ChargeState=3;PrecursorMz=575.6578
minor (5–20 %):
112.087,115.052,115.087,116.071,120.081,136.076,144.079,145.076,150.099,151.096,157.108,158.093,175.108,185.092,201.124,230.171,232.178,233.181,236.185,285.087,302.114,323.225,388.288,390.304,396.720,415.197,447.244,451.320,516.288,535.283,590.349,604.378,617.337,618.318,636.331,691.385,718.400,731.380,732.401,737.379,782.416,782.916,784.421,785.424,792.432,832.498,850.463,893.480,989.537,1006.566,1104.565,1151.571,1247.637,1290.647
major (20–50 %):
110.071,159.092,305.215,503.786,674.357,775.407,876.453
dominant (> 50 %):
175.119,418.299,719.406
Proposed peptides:
1) [+304.2071]-LWDLTTGTTTRR (99%)
Mods: a TMTpro tag on the N-terminus
Theoretical neutral mass: 1723.9542 Da
Explained intensity: 65%
Cleavages seen: 7 of 11
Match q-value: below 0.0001
Order not shown by the fragments: G7-R11
Peak identities:
imm. R-NH3 112.087
y1-H2O 157.108
y1-NH3 158.093
imm. W 159.092
y1 175.119
internal-WD 302.114
cleaved tag 305.215
a1 390.304
y7^2 396.720
internal-WDL 415.197
b1 418.299
y8^2 447.244
y9^2 503.786
y4-NH3 516.288
b2 604.378
y5-NH3 617.337
y6-NH3 674.357
y6 691.385
b3 719.406
y7-NH3 775.407
y7 792.432
b4 832.498
y8-NH3 876.453
y8 893.480
y9-NH3 989.537
y9 1006.566
y10-NH3 1104.565
y11-NH3 1290.647

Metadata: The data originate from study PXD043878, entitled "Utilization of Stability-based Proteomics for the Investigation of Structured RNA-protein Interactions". The specimen is from Homo sapiens. LNCaP nuclear lysates treated with RNA ligands; SPROX, TPP or triple helix pulldown; iFASP digestion, TMT 16-plex labelling, offline C18 cleanup; LC-MS/MS on Orbitrap Exploris 480. Sample details: strain: LNCaP; material: nuclear lysate. Digest: trypsin. How were the spectra acquired? On Orbitrap Exploris 480, using HCD.